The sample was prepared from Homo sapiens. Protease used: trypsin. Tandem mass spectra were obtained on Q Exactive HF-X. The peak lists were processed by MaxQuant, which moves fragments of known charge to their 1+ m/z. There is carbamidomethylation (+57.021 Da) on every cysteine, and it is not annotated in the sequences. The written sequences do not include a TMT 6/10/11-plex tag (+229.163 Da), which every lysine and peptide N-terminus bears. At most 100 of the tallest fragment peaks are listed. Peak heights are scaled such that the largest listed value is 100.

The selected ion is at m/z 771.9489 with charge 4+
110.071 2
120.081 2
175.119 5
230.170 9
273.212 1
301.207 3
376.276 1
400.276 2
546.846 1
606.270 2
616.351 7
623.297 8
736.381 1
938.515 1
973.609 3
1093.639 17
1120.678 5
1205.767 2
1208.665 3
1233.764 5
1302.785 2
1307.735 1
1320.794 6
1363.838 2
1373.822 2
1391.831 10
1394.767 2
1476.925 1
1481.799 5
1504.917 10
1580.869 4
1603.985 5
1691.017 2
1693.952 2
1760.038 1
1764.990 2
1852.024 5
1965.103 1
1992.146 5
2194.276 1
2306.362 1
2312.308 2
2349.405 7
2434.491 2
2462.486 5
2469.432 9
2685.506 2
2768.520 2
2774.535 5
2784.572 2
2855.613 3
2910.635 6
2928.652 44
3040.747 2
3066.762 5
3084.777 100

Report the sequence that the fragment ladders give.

Precursor neutral mass is 3083.766 Da (m/z 771.9489, charge state 4+).

y series, read from the C-terminus, beginning at water plus a proton (19.018):
y1 175.119: +156.101 = R
y? 623.297: +448.178 = a stretch of undetermined residues
y? 736.381: +113.084 = L/I
y? 1093.639: +357.258 = K(+229.16)
y? 1208.665: +115.026 = D
y? 1307.735: +99.070 = V
y? 1394.767: +87.032 = S
y? 1481.799: +87.032 = S
y? 1580.869: +99.070 = V
y? 1693.952: +113.083 = L/I
y? 1764.990: +71.038 = A
y? 1852.024: +87.034 = S
y? 1965.103: +113.079 = L/I
y? 2469.432: +504.329 = a gap that could be F + K(+229.16)
y? 2685.506: +216.074 = a gap that could be D + T, or E + S
y? 2784.572: +99.066 = V
Between the last y ion and the whole peptide (MH+): 300.20 = A with the terminal +229.16

The b series goes from the N-terminus, and its starting value is a proton (1.007):
b1 301.207: +300.200 = A with the terminal +229.16
b2 400.276: +99.069 = V
b4 616.351: +216.075 = a gap that could be D + T, or E + S
b5 973.609: +357.258 = K(+229.16)
b6 1120.678: +147.069 = F
b7 1233.764: +113.086 = L/I
b8 1320.794: +87.030 = S
b9 1391.831: +71.037 = A
b10 1504.917: +113.086 = L/I
b11 1603.985: +99.068 = V
b12 1691.017: +87.032 = S
b? 1992.146: +301.129 = a stretch of undetermined residues
b? 2349.405: +357.259 = K(+229.16)
b? 2462.486: +113.081 = L/I

So far the sequence reads AV[216.075 Da]KFLSALVSSVDKL[448.178 Da]R, with masses in place of the unread parts. Any L could be I.

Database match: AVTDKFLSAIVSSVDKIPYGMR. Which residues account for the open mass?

The gap of 216.075 is TD, calculated 216.075.
The gap of 448.178 is PYGM, calculated 448.178.
Its calculated mass is 3083.766 Da, and the precursor gives 3083.766.

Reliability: very strong
Annotation:
  120.08 imm. F
  175.12 y1
  230.17 whole tag
  273.21 a1
  301.21 b1
  400.28 b2
  606.27 y5-NH3
  616.35 b4
  623.30 y5
  736.38 y6
  973.61 b5
  1093.64 y7
  1120.68 b6
  1205.77 a7
  1208.67 y8
  1233.76 b7
  1302.79 b8-H2O
  1307.74 y9
  1320.79 b8
  1363.84 a9
  1373.82 b9-H2O
  1391.83 b9
  1394.77 y10
  1476.93 a10
  1481.80 y11
  1504.92 b10
  1580.87 y12
  1603.99 b11
  1691.02 b12
  1693.95 y13
  1760.04 b13-H2O
  1764.99 y14
  1852.02 y15
  1965.10 y16
  1992.15 b15
  2349.41 b16
  2434.49 a17
  2462.49 b17
  2469.43 y18
  2685.51 y20
  2784.57 y21
  3084.78 p